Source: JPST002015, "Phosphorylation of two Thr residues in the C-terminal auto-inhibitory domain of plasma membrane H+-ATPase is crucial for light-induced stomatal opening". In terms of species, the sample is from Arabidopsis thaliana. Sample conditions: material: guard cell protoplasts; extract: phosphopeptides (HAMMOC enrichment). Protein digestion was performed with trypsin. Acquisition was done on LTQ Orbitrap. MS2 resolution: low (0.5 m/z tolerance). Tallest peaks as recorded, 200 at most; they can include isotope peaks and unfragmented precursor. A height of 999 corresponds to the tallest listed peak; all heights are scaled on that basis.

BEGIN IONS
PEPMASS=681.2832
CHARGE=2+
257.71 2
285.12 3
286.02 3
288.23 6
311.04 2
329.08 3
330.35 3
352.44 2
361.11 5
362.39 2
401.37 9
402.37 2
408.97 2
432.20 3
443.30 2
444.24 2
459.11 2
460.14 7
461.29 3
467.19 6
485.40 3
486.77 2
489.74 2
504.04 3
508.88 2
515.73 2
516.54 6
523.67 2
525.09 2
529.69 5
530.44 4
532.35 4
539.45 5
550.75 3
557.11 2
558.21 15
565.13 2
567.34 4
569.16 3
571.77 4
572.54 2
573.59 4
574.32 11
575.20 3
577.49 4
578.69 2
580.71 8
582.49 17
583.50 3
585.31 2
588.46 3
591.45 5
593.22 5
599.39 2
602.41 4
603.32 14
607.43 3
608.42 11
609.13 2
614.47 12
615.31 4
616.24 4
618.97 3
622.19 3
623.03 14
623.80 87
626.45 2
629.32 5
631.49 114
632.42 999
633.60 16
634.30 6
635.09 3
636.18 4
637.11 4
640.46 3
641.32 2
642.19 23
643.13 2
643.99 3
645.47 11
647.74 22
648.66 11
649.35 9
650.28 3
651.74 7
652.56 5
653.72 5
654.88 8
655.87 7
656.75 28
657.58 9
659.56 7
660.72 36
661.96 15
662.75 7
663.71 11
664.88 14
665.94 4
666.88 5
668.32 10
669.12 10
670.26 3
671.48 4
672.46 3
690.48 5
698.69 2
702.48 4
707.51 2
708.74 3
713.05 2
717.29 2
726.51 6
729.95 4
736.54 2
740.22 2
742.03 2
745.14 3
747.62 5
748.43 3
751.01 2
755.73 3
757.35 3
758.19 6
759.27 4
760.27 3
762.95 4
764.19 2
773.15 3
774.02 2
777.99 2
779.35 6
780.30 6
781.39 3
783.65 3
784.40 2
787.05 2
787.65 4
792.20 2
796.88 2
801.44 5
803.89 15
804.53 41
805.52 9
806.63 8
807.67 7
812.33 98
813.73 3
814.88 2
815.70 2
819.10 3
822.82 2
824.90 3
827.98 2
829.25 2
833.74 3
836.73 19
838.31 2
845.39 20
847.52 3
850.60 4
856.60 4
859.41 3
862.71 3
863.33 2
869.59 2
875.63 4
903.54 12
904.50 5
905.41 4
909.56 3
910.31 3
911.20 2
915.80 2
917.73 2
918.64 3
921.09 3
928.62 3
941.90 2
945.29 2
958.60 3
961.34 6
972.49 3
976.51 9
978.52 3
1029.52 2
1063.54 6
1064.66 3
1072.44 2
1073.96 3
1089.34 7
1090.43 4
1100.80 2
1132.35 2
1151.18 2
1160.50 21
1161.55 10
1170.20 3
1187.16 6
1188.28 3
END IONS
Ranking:
- MS[Phospho]C[Carbamidomethyl]VNSSDILR (90%)
Precursor mass error: +0.2 ppm; Share of listed intensity explained: 45%; Backbone bonds with an ion: 1 of 10; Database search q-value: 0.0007; Residues the ladder does not order: M1-V4, N5-R11
Assignments:
m/z 632.42: parent-H3PO4^2
m/z 804.53: y7
m/z 805.52: y7 13C